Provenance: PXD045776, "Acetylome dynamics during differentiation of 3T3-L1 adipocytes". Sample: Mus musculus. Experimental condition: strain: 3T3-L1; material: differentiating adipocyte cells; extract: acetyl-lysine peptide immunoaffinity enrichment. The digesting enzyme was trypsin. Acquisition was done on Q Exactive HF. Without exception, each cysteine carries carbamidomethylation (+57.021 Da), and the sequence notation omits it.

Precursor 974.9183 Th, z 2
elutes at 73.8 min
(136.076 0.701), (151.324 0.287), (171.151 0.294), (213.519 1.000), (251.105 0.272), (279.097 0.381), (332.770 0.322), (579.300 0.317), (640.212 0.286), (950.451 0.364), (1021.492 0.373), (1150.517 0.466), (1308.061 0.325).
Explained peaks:
136.08 imm Y
251.11 a2
279.10 b2
579.30 y4
950.45 y8
1021.49 y9
1150.52 y10
Proposed sequence: YDYEEVEAEGANK[Acetyl]MMK
Estimated confidence: 80%
Next best: YDYEEVEAEGANKMMK[Acetyl] (10%)
The site of the modification is ambiguous.
Protein: Phosphoglucomutase-1 (Pgm1, Q9D0F9) | Position in protein: 428-443 | Organism: Mus musculus